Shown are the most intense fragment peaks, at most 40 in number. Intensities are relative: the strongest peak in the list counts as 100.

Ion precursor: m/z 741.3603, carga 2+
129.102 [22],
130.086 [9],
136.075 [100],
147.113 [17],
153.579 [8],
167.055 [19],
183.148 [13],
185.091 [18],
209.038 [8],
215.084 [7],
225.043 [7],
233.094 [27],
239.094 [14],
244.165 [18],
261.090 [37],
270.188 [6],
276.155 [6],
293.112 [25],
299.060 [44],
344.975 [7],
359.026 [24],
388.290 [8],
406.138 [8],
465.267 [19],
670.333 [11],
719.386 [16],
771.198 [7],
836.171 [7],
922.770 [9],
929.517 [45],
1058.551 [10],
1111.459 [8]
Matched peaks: 136.075 [Y immonium], 929.517 [y8], 261.090 [b2], 233.094 [a2], 293.112 [YE internal], 129.102 [y1-18], 465.267 [y8(2+)], 147.113 [y1], 719.386 [y6], 670.333 [PISEDK internal], 130.086 [y1-17], 388.290 [y3], 406.138 [b3-18]
Best match: EMYEPISEDKLK
Certainty: probable
Mods: none; Chemical formula: C65H104N14O23S; Mass error: -4.0 ppm; Intensity explained: 59%; Bonds covered: 5 of 11; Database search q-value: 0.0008; Protein: Glutamate synthase [NADPH] small chain (gltD, A0A0K2GGQ9)

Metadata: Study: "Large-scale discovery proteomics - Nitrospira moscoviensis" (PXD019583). Origin (species): Nitrospira moscoviensis. Sample details: run type: fraction series; strain: M-1; genome: NZ_CP011801.1; material: cells; medium: NOB mineral salts medium with nitrite; setting: membrane bioreactor, steady state; extract: soluble protein fraction, high pH reversed-phase fractionated; fraction: high pH fraction 2. The protease here was trypsin. Instrument | Q Exactive.